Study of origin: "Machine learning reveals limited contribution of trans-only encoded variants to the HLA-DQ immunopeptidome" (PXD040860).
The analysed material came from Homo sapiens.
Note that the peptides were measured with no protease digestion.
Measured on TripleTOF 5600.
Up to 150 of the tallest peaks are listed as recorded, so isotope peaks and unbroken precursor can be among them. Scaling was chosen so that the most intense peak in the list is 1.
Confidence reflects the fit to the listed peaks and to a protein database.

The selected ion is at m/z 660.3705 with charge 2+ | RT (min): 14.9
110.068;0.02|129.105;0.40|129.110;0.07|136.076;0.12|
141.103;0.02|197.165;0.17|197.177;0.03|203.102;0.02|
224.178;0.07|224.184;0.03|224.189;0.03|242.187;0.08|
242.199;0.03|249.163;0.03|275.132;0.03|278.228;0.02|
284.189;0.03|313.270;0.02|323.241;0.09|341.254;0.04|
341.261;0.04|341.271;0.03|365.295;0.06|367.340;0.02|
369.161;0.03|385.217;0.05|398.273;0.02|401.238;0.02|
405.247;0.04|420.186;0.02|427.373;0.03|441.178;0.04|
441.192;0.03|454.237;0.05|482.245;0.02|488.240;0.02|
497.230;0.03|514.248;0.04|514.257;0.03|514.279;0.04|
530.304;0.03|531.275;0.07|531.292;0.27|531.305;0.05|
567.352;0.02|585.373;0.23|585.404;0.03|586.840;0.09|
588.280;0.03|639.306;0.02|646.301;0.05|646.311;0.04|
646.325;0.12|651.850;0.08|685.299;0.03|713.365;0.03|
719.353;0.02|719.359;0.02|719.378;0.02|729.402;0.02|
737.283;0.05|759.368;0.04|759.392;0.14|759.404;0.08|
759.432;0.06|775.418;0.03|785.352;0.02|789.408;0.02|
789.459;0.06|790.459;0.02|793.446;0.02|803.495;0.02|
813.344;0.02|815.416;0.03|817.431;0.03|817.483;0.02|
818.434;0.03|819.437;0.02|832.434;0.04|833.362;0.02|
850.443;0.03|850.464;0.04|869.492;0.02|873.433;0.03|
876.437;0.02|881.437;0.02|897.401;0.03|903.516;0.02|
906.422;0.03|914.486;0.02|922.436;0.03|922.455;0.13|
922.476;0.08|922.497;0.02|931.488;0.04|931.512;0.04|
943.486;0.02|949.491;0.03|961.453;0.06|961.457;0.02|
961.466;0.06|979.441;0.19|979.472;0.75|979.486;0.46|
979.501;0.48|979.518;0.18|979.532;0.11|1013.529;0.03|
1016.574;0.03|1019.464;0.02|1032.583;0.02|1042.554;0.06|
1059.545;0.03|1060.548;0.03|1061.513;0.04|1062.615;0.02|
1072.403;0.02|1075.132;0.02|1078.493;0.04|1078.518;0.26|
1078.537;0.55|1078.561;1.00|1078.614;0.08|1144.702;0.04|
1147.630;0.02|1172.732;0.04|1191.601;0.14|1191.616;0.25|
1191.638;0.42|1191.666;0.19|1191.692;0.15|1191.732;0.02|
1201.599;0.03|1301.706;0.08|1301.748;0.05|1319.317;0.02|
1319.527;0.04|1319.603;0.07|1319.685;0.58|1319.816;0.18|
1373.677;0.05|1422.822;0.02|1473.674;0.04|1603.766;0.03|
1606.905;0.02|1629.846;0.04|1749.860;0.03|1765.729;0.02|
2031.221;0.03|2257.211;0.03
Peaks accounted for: 1078.56 -> y9, 979.49 -> y8, 1191.64 -> y10, 531.29 -> y4, 922.46 -> y7, 136.08 -> immonium Y, 323.24 -> b3-18, 586.84 -> b10^2+, 242.19 -> b2, 651.85 -> precursor-17^2+, 759.40 -> y6, 224.18 -> b2-18, 531.28 -> y9-17^2+, 789.46 -> b7, 961.47 -> y8-18, 1042.55 -> b9-17, 385.22 -> internal-LDR, 341.25 -> b3, 1061.51 -> y9-17, 646.31 -> y5, 530.30 -> b9^2+, 514.26 -> y4-17, 1060.55 -> y9-18, 790.46 -> b7 13C, 398.27 -> b4
Ranked matches:
* KLVGYLDRNLE (prob. 0.99)
Precursor mass error: +1.5 ppm
Share of listed intensity explained: 29%
Bond coverage: 9 of 10